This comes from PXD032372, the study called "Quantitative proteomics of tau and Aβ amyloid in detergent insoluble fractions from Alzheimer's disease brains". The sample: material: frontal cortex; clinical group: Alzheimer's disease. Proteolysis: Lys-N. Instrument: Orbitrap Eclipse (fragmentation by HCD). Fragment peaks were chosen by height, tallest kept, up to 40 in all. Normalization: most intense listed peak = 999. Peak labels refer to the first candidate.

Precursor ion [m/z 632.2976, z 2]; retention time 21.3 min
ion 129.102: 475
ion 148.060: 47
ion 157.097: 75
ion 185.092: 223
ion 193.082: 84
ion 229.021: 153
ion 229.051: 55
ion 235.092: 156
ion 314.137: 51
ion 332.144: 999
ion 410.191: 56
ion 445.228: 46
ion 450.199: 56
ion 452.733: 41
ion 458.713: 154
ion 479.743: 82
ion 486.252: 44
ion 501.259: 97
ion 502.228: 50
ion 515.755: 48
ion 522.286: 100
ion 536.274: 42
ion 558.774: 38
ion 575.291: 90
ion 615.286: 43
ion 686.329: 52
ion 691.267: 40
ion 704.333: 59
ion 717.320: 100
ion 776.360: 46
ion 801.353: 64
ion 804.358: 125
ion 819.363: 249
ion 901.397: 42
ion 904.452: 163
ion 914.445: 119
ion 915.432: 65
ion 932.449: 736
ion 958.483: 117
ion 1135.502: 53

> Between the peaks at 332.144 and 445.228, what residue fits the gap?
Gap of 113.084 observed, consistent with residue mass 113.084 for leucine or isoleucine (L/I).

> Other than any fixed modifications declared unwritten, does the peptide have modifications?
Yes. The peptide carries the following: carbamidomethylation on C4.

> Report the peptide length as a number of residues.
The peptide has 11 residues.

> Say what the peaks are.
  332.144 y3
  932.449 b8
  819.363 b7
  185.092 int(PS)
  904.452 a8
  235.092 y2
  914.445 b8-H2O
  575.291 b5
  157.097 int(PS-CO)
  915.432 b8-NH3
  801.353 b7-H2O
  704.333 b6
  410.191 b7++
  1135.502 y10
  686.329 b6-H2O
  314.137 y3-H2O
  148.060 y1
  445.228 y4
  486.252 int(KEDI)
  558.774 b10++

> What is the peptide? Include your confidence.
- KSAC(cam)KEDIPSE (confidence 99%)

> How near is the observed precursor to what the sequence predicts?
Theory gives m/z 632.2979; the error is then -0.5 ppm.

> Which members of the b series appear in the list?
b5, b6, b7, b8 and b10.

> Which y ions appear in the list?
y1, y2, y3, y4 and y10.

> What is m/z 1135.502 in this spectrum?
m/z 1135.502 is labelled y10, which refers to the last 10 residues (SACKEDIPSE), charge 1+.